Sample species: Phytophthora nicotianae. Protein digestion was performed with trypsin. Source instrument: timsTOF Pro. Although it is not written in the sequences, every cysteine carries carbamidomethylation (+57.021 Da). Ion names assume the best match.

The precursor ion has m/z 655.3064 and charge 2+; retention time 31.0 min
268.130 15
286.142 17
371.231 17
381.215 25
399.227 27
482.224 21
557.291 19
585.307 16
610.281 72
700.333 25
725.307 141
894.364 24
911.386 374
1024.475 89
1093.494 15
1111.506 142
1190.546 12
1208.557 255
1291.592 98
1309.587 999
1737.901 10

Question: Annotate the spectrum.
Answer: 482.224 = y3, 610.281 = y4, 725.307 = y5, 911.386 = y6, 1024.475 = y7, 1111.506 = y8, 1208.557 = y9, 286.142 = b3, 399.227 = b4, 585.307 = b5, 700.333 = b6, 894.364 = y6-NH3, 1093.494 = y8-H2O, 1190.546 = y9-H2O, 268.130 = b3-H2O, 381.215 = b4-H2O, 371.231 = a4

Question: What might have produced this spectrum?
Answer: TPSIWDQFCR, 99%

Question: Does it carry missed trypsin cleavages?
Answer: None.